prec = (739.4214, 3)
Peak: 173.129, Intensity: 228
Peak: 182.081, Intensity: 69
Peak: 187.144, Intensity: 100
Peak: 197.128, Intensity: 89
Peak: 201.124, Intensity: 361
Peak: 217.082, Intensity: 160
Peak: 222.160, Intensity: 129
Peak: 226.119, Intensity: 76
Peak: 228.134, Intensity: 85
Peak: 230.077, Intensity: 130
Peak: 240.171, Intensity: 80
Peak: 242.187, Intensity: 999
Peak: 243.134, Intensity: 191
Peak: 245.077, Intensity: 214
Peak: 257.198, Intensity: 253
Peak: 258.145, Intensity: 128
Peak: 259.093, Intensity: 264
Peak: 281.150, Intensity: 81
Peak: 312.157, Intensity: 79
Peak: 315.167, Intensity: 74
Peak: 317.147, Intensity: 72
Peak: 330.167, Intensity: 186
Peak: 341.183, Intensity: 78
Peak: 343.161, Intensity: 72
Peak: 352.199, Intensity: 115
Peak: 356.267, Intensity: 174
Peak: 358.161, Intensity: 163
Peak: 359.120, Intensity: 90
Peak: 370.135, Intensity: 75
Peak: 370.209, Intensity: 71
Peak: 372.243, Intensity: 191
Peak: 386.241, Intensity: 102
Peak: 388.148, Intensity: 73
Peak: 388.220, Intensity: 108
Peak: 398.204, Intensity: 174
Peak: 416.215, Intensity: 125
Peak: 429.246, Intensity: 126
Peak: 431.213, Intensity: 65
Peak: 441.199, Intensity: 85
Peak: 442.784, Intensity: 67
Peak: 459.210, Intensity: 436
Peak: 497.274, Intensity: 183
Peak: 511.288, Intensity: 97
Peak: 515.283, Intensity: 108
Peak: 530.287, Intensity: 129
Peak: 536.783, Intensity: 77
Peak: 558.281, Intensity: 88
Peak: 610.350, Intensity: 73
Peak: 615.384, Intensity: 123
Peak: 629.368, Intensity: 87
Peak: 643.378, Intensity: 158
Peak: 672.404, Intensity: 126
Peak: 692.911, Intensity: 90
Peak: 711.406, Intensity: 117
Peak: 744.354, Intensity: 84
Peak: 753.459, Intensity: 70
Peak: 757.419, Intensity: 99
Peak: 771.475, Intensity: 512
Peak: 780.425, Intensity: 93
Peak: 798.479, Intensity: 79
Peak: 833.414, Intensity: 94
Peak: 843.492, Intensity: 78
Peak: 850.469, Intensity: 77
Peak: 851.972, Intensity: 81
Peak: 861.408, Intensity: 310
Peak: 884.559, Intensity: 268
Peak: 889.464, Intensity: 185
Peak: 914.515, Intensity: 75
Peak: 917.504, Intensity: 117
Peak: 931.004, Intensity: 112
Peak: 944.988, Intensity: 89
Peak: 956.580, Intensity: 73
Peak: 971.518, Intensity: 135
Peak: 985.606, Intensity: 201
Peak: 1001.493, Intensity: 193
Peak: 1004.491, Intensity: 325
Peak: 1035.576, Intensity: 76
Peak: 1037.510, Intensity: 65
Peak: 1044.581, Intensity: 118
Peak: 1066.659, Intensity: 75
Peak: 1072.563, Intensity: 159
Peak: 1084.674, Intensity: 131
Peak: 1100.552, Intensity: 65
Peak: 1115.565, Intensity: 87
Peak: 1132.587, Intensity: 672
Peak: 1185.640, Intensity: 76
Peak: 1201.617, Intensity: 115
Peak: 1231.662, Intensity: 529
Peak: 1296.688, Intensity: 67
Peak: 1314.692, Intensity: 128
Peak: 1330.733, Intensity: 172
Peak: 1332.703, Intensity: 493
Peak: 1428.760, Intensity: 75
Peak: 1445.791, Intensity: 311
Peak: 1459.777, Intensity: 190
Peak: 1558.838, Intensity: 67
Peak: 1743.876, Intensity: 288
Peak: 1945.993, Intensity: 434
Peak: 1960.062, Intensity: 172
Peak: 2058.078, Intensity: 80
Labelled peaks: 240.171 = b2-NH3+, 243.134 = y2-H2O+, 257.198 = b2+, 258.145 = int. VGT, 317.147 = int. GTTG, 343.161 = int. LND, 356.267 = b3+, 358.161 = y3-H2O+, 359.120 = int. NDE, 386.241 = b8++, 429.246 = int. KDGK, 442.784 = b9++, 558.281 = y10-NH3++, 615.384 = b6+, 672.404 = b7+, 692.911 = b14++, 753.459 = b8-H2O+, 771.475 = b8+, 798.479 = b16-H2O++, 851.972 = y16++, 884.559 = b9+, 889.464 = y8+, 931.004 = y18++, 985.606 = b10+, 1004.491 = y9+, 1035.576 = y20-H2O++, 1044.581 = y20++, 1066.659 = b11-H2O+, 1084.674 = b11+, 1115.565 = y10-NH3+, 1132.587 = y10+, 1231.662 = y11+, 1314.692 = y12-H2O+, 1332.703 = y12+, 1428.760 = y13-NH3+, 1445.791 = y13+, 1960.062 = y19+
Candidate: KKVGTTGVITVKDGKTLNDEL (confidence 0.99)
Mods: none | Calculated monoisotopic mass: 2215.2424 Da | Error: +0.0 ppm | Explained intensity: 42% | Cleavages seen: 13 of 20 | Protein: Chaperonin homolog Hsp-60, mitochondrial (hsp-60, P50140) | Protein positions: 182-202 | Taxon: Caenorhabditis elegans | Specificity: one end was not made by the enzyme | Order taken from the database: G4-T5, K15-L21

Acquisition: This sample is of Caenorhabditis elegans origin. Sample details: strain: syp-4::ha(ie29); gfp::cosa-1(meIs8); genotype: HA-tagged SYP-4, GFP-tagged COSA-1; material: meiotic nuclei from germline; time: young adult (48 hours after L1); medium: peptone-enriched nematode growth medium with E. coli OP50; treatment: bait: anti-HA antibody (SYP-4::HA); extract: anti-HA immunoprecipitation, in-gel digestion. The proteins underwent chymotrypsin digestion.